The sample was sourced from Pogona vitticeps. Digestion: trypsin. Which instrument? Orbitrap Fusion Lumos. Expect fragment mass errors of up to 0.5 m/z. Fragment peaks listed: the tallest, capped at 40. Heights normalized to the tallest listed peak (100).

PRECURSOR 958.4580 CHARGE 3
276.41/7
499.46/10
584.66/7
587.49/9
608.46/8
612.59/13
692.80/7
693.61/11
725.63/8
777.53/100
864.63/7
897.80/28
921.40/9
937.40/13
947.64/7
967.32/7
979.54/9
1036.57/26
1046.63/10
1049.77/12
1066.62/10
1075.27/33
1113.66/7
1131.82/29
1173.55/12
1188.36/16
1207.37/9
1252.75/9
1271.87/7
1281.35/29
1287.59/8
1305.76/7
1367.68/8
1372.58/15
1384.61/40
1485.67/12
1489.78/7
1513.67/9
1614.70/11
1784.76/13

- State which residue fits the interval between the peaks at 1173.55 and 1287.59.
  Observed difference: 114.04. Matching residue: asparagine (N). Residue mass: 114.04.

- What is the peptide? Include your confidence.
  1) LAKGEIIGC(+57.02)FGLTEPNHGSDPGSMETR	near certain, 99%

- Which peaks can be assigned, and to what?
  - y2 +TR, 276.41
- y7, 777.53
- y9 +SD, 979.54
- y10 +G, 1036.57
- y11 +H, 1173.55
- y11^2+, 587.49
- y12 +N, 1287.59
- y13 +P, 1384.61
- y13^2+, 692.80
- y14 +E, 1513.67
- y15 +T, 1614.70
- y16^2+ +L, 864.63
- y17 +G, 1784.76
- y19^2+ +C(+57.02)F, 1046.63
- y20^2+ +G, 1075.27
- y21^2+ +I, 1131.82
- y22^2+ +I, 1188.36
- y23^2+ +E, 1252.75
- y24^2+ +G, 1281.35
- b5, 499.46
- b6 +I, 612.59
- b7 +I, 725.63
- b14, 1489.78
- y13-NH3, 1367.68
- a6, 584.66